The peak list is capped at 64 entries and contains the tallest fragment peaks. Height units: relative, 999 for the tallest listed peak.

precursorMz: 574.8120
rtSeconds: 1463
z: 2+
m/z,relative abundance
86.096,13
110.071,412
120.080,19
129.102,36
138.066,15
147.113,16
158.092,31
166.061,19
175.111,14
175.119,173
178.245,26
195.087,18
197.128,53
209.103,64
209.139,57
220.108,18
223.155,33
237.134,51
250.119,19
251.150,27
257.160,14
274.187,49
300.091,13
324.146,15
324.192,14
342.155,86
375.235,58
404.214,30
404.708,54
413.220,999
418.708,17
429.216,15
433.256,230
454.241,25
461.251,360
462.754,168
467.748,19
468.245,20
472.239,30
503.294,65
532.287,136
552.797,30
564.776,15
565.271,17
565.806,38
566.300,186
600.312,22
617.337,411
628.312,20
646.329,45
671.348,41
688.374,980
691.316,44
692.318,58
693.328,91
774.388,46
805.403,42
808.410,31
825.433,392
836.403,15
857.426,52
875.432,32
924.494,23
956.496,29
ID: (pyro)-QIVHANQTVR (high)
Modified residues: cyclisation to pyroglutamate on the N-terminus
Chemical formula: C49H81N17O15
Calculated mass: 1147.6098 Da
Error: -0.3 ppm
Intensity explained: 87%
Cleavages seen: 8 of 9
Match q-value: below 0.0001
Precursor neutral mass: 1147.609 Da
Order not shown by the fragments: Q1-I2
Peaks accounted for: 86.096 [imm. L/I]; 110.071 [imm. H]; 158.092 [y1-NH3]; 175.119 [y1]; 197.128 [a2]; 209.103 [int. HA]; 209.139 [int. VH-CO]; 237.134 [int. VH]; 257.160 [y2-NH3]; 274.187 [y2]; 324.192 [b3]; 375.235 [y3]; 404.214 [y7-H2O^2]; 404.708 [y7-NH3^2]; 413.220 [y7^2]; 429.216 [b8-H2O^2]; 433.256 [a4]; 454.241 [y8-NH3^2]; 461.251 [b4]; 462.754 [y8^2]; 503.294 [y4]; 532.287 [b5]; 565.806 [p-H2O^2]; 566.300 [p-NH3^2]; 600.312 [y5-NH3]; 617.337 [y5]; 646.329 [b6]; 671.348 [y6-NH3]; 688.374 [y6]; 774.388 [b7]; 808.410 [y7-NH3]; 825.433 [y7]; 857.426 [b8-H2O]; 875.432 [b8]; 924.494 [y8]; 956.496 [b9-H2O]

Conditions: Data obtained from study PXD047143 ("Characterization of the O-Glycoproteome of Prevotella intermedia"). Sample species: Prevotella intermedia ATCC 25611 = DSM 20706. Sample conditions: strain: ATCC 25611. Digestion protease: trypsin. Source instrument: Orbitrap Fusion Lumos.